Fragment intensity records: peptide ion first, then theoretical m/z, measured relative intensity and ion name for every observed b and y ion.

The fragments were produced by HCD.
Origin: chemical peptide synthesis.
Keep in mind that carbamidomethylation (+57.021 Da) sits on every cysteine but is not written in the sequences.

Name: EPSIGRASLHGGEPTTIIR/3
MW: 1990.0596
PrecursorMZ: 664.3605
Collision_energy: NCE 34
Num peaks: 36
175.119 28 y1
227.103 4 b2
288.203 4 y2
314.135 1 b3
350.721 11 y6 2+
401.287 3 y3
456.251 1 b9 2+
502.335 7 y4
524.780 5 b10 2+
540.793 36 y10 2+
553.291 3 b11 2+
581.802 13 b12 2+
597.336 2 y11 2+
603.382 13 y5
640.341 1 b6
640.852 1 y12 2+
646.323 7 b13 2+
676.370 2 y13 2+
700.435 100 y6
711.378 1 b7
745.373 1 b15 2+
782.931 18 y15 2+
798.410 4 b8
829.478 9 y7
839.473 10 y16 2+
882.989 29 y17 2+
886.499 27 y8
911.495 20 b9
931.516 5 y18 2+
943.521 95 y9
1048.553 1 b10
1080.580 7 y10
1162.596 1 b12
1193.664 1 y11
1280.696 1 y12
1291.639 2 b13

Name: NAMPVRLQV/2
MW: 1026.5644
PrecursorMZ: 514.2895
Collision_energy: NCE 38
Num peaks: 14
118.086 1 y1
186.087 27 b2
246.145 1 y2
317.128 13 b3
356.229 5 y6 2+
359.229 1 y3
515.330 5 y4
614.398 7 y5
669.350 1 b6
711.451 100 y6
782.434 1 b7
842.492 15 y7
910.493 1 b8
913.529 1 y8

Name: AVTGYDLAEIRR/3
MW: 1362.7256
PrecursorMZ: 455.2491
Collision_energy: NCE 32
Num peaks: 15
171.113 14 b2
175.119 22 y1
222.656 2 y3 2+
322.696 2 y5 2+
379.238 31 y6 2+
436.751 9 y7 2+
444.304 4 y3
518.283 11 y8 2+
546.793 29 y9 2+
573.347 3 y4
597.317 100 y10 2+
644.384 4 y5
646.852 4 y11 2+
757.468 3 y6
872.495 3 y7

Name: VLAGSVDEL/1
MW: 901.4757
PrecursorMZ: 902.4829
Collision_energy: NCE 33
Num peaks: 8
213.160 100 b2
261.145 6 y2
284.197 30 b3
341.218 20 b4
376.171 17 y3
428.250 32 b5
642.346 12 b7
690.330 6 y7

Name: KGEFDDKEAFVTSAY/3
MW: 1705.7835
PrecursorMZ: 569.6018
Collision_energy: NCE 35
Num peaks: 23
182.081 100 y1
186.124 2 b2
253.118 14 y2
315.166 4 b3
340.150 1 y3
441.198 1 y4
462.235 3 b4
475.217 2 b8 2+
510.735 7 b9 2+
540.266 1 y5
577.262 5 b5
584.269 16 b10 2+
633.804 4 b11 2+
684.328 1 b12 2+
687.335 1 y6
692.289 5 b6
696.820 1 y12 2+
727.844 1 b13 2+
763.362 1 b14 2+
820.384 2 b7
949.426 2 b8
1020.463 3 b9
1167.532 1 b10

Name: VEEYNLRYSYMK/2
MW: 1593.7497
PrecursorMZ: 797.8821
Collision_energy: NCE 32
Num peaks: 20
147.113 80 y1
229.118 100 b2
278.153 47 y2
358.161 20 b3
441.217 14 y3
528.249 13 y4
619.305 39 y9 2+
683.827 26 y10 2+
691.312 13 y5
748.348 50 y11 2+
748.351 50 b6
847.413 23 y6
960.497 28 y7
1074.540 43 y8
1154.548 38 b9
1237.603 70 y9
1317.611 43 b10
1366.646 75 y10
1448.651 38 b11
1495.689 31 y11

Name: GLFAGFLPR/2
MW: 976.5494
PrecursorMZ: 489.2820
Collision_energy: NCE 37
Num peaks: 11
171.113 15 b2
175.119 9 y1
266.666 1 y4 2+
272.172 21 y2
318.181 15 b3
385.256 10 y3
389.218 3 b4
532.324 13 y4
589.346 100 y5
660.383 75 y6
807.451 29 y7

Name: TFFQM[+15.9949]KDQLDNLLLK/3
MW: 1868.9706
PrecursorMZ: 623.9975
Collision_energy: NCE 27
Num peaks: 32
147.113 5 y1
249.123 30 b2
260.197 8 y2
373.281 3 y3
396.192 3 b3
414.763 1 y7 2+
457.707 1 b7 2+
478.792 1 y8 2+
486.365 1 y4
521.737 2 b8 2+
524.250 1 b4
578.279 1 b9 2+
600.353 3 y10 2+
600.408 5 y5
635.792 1 b10 2+
671.286 1 b5
673.871 16 y11 2+
692.814 1 b11 2+
715.435 12 y6
737.900 12 y12 2+
749.356 2 b12 2+
799.381 1 b6
805.898 1 b13 2+
811.435 100 y13 2+
828.519 7 y7
884.969 5 y14 2+
914.408 1 b7
956.578 2 y8
1042.466 1 b8
1071.604 3 y9
1199.699 2 y10
1346.735 1 y11

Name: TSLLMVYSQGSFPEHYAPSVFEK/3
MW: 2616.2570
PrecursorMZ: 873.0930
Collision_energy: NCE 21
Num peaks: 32
147.113 1 y1
189.087 5 b2
276.155 1 y2
302.171 28 b3
415.255 25 b4
423.224 3 y3
539.272 1 y9 2+
546.296 17 b5
645.364 18 b6
652.320 26 y11 2+
706.377 5 y6
725.854 13 y12 2+
769.370 5 y13 2+
777.414 3 y7
797.880 24 y14 2+
808.427 6 b7
839.401 1 b15 2+
861.910 11 y15 2+
895.459 3 b8
905.426 46 y16 2+
940.477 1 y8
986.957 100 y17 2+
1023.518 2 b9
1036.492 69 y18 2+
1077.536 1 y9
1080.539 2 b10
1102.012 72 y19 2+
1158.554 21 y20 2+
1167.571 3 b11
1215.096 4 y21 2+
1303.632 3 y11
1314.640 1 b12